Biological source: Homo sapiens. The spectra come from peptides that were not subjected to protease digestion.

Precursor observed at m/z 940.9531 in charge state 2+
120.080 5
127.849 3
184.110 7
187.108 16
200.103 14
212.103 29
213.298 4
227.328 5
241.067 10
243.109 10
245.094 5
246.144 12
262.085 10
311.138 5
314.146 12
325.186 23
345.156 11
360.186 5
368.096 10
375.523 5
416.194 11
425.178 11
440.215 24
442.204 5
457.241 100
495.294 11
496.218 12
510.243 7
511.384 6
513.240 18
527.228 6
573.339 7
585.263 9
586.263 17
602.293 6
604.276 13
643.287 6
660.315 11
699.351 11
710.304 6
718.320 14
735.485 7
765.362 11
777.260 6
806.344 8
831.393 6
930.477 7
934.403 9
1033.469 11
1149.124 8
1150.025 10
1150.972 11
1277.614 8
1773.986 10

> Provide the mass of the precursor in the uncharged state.
Take the m/z, subtract 1.00728, multiply what remains by 2, and you get 1879.892 Da.

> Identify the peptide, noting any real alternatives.
- AQQNAFYQVLNM[Oxidation]PNLN | 0.99

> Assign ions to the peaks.
y4 457.241, int. PN 212.103, y4-NH3 440.215, int. PNL 325.186, b5 513.240, b2 200.103, y6 718.320, y5 604.276, int. QNA 314.146, b5-NH3 496.218, y2 246.144, b4-NH3 425.178, b6 660.315, b9-NH3 1033.469, int. QN 243.109, int. NM[Oxidation] 262.085, b8-NH3 934.403, b11 1277.614, b7-NH3 806.344, int. PN-CO 184.110, y8 930.477, y7 831.393, b6-NH3 643.287, b4 442.204, Imm-F 120.080, b3-NH3 311.138, int. M[Oxidation]P 245.094, y3 360.186

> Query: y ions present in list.
y2, y3, y4, y5, y6, y7 and y8.

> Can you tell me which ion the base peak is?
Assignment for m/z 457.241: y4, i.e. the last 4 residues (PNLN), charge 1+.

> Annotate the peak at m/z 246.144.
That peak, m/z 246.144, is y2: the last 2 residues (LN), charge 1+.

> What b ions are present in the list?
b2, b4, b5, b6 and b11.